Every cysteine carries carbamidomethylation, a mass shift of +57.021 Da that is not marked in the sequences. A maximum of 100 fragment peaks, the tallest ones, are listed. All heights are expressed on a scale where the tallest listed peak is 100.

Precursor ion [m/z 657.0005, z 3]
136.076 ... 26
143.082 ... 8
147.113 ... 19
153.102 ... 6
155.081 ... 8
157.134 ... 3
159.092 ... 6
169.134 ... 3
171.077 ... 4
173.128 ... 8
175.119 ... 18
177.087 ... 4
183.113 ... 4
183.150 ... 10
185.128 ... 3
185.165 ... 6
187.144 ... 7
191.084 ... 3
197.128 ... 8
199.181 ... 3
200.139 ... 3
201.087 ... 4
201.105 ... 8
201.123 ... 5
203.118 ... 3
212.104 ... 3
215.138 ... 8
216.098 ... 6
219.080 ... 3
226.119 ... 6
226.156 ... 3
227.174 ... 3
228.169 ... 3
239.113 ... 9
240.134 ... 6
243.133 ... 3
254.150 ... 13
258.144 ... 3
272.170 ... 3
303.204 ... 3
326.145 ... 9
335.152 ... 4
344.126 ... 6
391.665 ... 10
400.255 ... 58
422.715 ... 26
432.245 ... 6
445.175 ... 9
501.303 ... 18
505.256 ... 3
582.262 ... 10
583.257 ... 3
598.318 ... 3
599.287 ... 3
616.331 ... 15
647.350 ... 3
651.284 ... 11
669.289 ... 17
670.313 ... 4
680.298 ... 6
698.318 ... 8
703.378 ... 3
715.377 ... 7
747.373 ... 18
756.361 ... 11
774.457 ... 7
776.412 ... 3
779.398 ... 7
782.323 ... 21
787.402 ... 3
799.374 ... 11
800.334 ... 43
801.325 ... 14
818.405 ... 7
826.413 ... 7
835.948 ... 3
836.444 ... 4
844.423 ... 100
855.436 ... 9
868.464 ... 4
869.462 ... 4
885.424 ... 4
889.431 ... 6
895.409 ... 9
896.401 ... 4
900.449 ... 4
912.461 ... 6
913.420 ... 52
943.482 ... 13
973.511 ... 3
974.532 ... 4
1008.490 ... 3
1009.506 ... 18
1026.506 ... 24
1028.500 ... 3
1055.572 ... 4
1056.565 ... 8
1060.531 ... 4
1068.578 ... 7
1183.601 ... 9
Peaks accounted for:
- y1 +K, 147.113
- y3 +GV, 303.204
- y4 +P, 400.255
- y5 +T, 501.303
- y6 +D, 616.331
- y7 +M, 747.373
- y8 +P, 844.423
- y8++, 422.715
- y9 +V, 943.482
- y10 +L, 1056.565
- b2 +TH, 239.113
- b3 +S, 326.145
- b5 +QQ, 582.262
- b6 +S, 669.289
- b6++, 335.152
- b7 +M, 800.334
- b8 +I, 913.420
- b9 +L, 1026.506
- y2-H2O, 228.169
- y6-H2O, 598.318
- y8-H2O, 826.413
- b6-H2O, 651.284
- b7-H2O, 782.323
- b7-H2O++, 391.665
- b8-H2O, 895.409
- b8-NH3, 896.401
- b9-H2O, 1008.490
- a8, 885.424
- internal PG, 155.081
- internal VP-CO, 169.134
- internal SM-CO, 191.084
- internal VP, 197.128
- internal IL-CO, 199.181
- internal SQ, 216.098
- internal SM, 219.080
- internal IL, 227.174
- internal PGV, 254.150
- internal PMD, 344.126
- internal PMDT, 445.175
Ranking:
* THSQQSMILVPMDTPGVK | 0.99
PTMs: none; Elemental formula: C84H141N23O27S2; Precursor mass error: -0.6 ppm; Bond coverage: 14 of 17; Source protein: Acyl-CoA dehydrogenase (DPMN_187919, A0A9D4DPW6); Species: Dreissena polymorpha; Precursor neutral mass: 1967.980 Da; Order not shown by the fragments: T1-H2, G16-V17

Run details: Species of origin: Dreissena polymorpha. Protein digestion was performed with trypsin. The instrument was Q Exactive.